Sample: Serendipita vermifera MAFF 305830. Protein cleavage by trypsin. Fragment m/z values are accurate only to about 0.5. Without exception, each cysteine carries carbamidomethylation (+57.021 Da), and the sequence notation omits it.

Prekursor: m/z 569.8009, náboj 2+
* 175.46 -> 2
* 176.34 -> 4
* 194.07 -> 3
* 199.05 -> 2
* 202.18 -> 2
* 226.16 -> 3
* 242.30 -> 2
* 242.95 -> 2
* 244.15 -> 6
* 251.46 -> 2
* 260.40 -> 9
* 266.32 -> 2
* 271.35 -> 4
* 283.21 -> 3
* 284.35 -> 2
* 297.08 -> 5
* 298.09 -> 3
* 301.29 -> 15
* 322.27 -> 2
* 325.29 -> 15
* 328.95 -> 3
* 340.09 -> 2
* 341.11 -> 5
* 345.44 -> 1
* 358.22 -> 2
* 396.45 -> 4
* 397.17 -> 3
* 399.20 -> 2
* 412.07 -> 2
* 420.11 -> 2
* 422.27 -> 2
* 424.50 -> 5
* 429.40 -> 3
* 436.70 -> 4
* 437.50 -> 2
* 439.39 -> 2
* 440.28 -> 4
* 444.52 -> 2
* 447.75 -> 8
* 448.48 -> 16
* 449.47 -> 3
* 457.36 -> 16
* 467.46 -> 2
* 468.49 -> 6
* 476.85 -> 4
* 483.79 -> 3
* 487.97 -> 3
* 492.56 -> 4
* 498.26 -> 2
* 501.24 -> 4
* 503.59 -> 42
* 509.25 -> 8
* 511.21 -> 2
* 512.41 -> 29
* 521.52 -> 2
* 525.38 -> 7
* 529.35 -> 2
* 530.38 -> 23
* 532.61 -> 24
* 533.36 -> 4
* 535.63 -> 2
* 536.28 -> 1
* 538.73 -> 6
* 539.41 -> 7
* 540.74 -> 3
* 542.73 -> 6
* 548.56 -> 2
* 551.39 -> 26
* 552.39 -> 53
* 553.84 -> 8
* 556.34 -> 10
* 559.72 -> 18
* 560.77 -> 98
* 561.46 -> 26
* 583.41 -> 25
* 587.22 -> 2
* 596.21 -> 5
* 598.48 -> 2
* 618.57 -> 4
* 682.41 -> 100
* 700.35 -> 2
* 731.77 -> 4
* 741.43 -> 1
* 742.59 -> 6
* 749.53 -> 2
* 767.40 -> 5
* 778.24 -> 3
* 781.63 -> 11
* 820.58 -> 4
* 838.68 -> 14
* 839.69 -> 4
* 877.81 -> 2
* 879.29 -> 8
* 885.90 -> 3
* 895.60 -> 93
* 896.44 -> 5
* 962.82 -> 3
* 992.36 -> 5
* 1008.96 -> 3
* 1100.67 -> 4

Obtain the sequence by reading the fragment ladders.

The precursor's neutral mass is 1137.587 Da, given m/z 569.8009 and charge 2+.

y ions, from the C-terminus, starting at water plus a proton (19.018):
y2 260.40: +241.38 = perhaps K/Q + L/I (order unknown)
y4 468.49: +208.09 = perhaps A + H (order unknown)
y5 583.41: +114.92 = D
y6 682.41: +99.00 = V
y7 781.63: +99.22 = V
y8 838.68: +57.05 = G
y9 895.60: +56.92 = G
How far from the last y ion to MH+? 242.99 = perhaps D + K/Q, or E + N, or G + W, or R + S (order unknown)

b ladder, starting at 1.007 for a proton, read from the N-terminus:
b2 244.15: +243.14 = perhaps D + K/Q, or E + N, or G + W, or R + S (order unknown)
b3 301.29: +57.14 = G
b(n) 457.36: +156.07 = perhaps R, or G + V (order unknown)
b(n) 556.34: +98.98 = V
b(n) 742.59: +186.25 = perhaps W, or A + D, or E + G, or S + V (order unknown)
Final b -> MH+ less water: 377.99 = an unassigned stretch

Joining the ladders at b 742.59 and y 468.49: 71.48 = A
Joining the ladders at b 742.59 and y 260.40: 136.61 = H

These singly charged ions give only part of the sequence: <243.14>GGVVDAH<241.38>.

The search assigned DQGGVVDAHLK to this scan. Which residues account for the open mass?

The gap of 243.14 is DQ, calculated 243.086.
The gap of 241.38 is LK, calculated 241.179.
The whole peptide comes to 1137.578 Da, against 1137.587 measured.

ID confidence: high, 99%
Peak annotations: 226.16 b2-H2O, 244.15 b2, 260.40 y2, 283.21 b3-H2O, 301.29 b3, 341.11 b4-NH3, 448.48 y9²⁺, 457.36 b5, 468.49 y4, 503.59 y10-H2O²⁺, 512.41 y10²⁺, 539.41 b6-NH3, 556.34 b6, 560.77 precursor-H2O²⁺, 583.41 y5, 682.41 y6, 742.59 b8, 781.63 y7, 820.58 y8-H2O, 838.68 y8, 839.69 y8+i, 895.60 y9, 896.44 y9+i